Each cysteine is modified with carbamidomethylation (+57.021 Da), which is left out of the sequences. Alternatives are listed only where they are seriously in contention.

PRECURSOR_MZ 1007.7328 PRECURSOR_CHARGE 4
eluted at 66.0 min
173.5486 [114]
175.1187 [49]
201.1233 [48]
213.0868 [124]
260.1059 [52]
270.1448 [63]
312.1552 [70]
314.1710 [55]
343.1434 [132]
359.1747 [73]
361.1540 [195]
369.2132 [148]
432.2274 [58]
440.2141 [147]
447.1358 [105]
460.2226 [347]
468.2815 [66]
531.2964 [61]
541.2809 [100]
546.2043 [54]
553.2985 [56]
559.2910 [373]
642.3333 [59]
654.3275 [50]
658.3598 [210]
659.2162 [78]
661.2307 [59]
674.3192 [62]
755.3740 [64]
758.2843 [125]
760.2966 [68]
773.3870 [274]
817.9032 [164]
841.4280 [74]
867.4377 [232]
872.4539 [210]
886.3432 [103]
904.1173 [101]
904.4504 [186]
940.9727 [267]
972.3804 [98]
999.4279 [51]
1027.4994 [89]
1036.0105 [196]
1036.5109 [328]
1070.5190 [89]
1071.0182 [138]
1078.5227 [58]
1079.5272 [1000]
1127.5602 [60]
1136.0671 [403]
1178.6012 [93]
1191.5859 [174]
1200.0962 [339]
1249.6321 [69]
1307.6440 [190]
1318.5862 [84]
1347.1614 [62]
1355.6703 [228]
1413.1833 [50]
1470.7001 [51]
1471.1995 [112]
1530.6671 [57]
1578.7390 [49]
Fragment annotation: 175.1187 y1+, 541.2809 y4+, 642.3333 y5+, 841.4280 y7+, 1079.5272 y9+, 1178.6012 y10+, 1307.6440 y11+, 654.3275 y11++, 817.9032 y14++, 867.4377 y15++, 940.9727 y16++, 1036.0105 y17++, 1136.0671 y19++, 1200.0962 y20++, 1249.6321 y21++, 1355.6703 y23++, 904.1173 y23+++, 1413.1833 y24++, 1470.7001 y25++, 1578.7390 y27++, 201.1233 b2+, 361.1540 b3+, 460.2226 b4+, 559.2910 b5+, 658.3598 b6+, 773.3870 b7+, 872.4539 b8+, 1318.5862 b12+, 1530.6671 b14+, 1027.4994 y17-NH3++, 1071.0182 y18-NH3++, 1127.5602 y19-NH3++, 1191.5859 y20-NH3++, 1347.1614 y23-NH3++, 343.1434 b3-H2O+, 755.3740 b7-H2O+, 1070.5190 b10-H2O+, 432.2274 a4+, 531.2964 a5+, 213.0868 int. DP, 260.1059 int. CV, 312.1552 int. PDV, 314.1710 int. VVD, 359.1747 int. CVV, 440.2141 int. PDVQ, 447.1358 int. SEDD, 553.2985 int. PDVQI, 904.4504 y23+++ 13C, 1036.5109 y17++ 13C, 1471.1995 y25++ 13C
Peptide call: VTCVVVDVSEDDPDVQISW(+3.99)FVNNVEVHTAQTQTHR, 90%
Modified residues: oxidation to kynurenine on W19
Mass error: +0.1 ppm
Residues whose order the peaks leave open: V1-T2, S9-E10, P13-D14, I17-S18, N22-V24, H27-T28, A29-Q30, Q32-H34

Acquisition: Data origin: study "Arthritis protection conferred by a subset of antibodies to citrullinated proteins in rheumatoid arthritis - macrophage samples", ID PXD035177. Sample source (organism): Mus musculus. Sample conditions: material: macrophage protein extract; treatment: LPS stimulation overnight; dose: 500 ng/ml LPS; extract: immunoprecipitation with biotinylated monoclonal antibody. The sample was digested using trypsin. Spectra were acquired by HCD fragmentation; the instrument was Orbitrap Fusion Lumos.